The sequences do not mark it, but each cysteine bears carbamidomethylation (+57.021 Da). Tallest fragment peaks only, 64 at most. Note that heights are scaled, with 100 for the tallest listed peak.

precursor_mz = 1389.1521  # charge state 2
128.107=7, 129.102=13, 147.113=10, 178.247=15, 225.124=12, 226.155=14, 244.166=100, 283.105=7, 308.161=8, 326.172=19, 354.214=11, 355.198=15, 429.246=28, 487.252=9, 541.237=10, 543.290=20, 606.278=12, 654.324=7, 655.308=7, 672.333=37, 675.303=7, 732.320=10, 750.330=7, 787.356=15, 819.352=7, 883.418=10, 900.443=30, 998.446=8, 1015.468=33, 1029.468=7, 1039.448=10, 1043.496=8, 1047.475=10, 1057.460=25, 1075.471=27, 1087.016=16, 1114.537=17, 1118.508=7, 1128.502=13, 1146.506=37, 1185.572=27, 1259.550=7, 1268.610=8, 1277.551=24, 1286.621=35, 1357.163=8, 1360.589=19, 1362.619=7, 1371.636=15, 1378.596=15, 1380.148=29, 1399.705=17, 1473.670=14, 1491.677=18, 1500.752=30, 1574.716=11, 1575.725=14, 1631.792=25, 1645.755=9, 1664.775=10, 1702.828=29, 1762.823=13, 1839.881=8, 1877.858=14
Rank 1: [Acetyl]-ISTFDSGSTHAMTLTAVDLDENGQPK, probability 85%
Mods: acetylation on the N-terminus
Formula: C117H185N31O45S
Backbone bonds with an ion: 18 of 25
Precursor neutral mass: 2776.290 Da
Residues whose order the peaks leave open: I1-D5, S6-G7, S8-T9, G23-Q24
Fragment matches: [(147.11, "y1"), (244.17, "y2"), (429.25, "y4"), (543.29, "y5"), (672.33, "y6"), (787.36, "y7"), (900.44, "y8"), (1015.47, "y9"), (1114.54, "y10"), (1185.57, "y11"), (1286.62, "y12"), (1399.71, "y13"), (1500.75, "y14"), (1631.79, "y15"), (1702.83, "y16"), (1839.88, "y17"), (606.28, "b5"), (750.33, "b7"), (1075.47, "b10"), (1146.51, "b11"), (1277.55, "b12"), (1378.60, "b13"), (1491.68, "b14"), (1762.82, "b17"), (1877.86, "b18"), (129.10, "y1-18"), (226.16, "y2-18"), (354.21, "y3-18"), (355.20, "y3-17"), (654.32, "y6-18"), (655.31, "y6-17"), (883.42, "y8-17"), (998.45, "y9-17"), (1268.61, "y12-18"), (225.12, "b2-18"), (326.17, "b3-18"), (675.30, "b6-18"), (732.32, "b7-18"), (819.35, "b8-18"), (1057.46, "b10-18"), (1128.50, "b11-18"), (1360.59, "b13-18"), (1473.67, "b14-18"), (1574.72, "b15-18"), (1645.76, "b16-18"), (128.11, "a1"), (1047.48, "a10"), (1118.51, "a11"), (1380.15, "precursor-18^2+"), (1575.73, "b15-18 M+1")]

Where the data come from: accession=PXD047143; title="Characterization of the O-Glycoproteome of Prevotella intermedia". The sample was sourced from Prevotella intermedia ATCC 25611 = DSM 20706. Recorded for this sample: strain: ATCC 25611. Proteins were cut into peptides with trypsin. The data come from Orbitrap Fusion Lumos.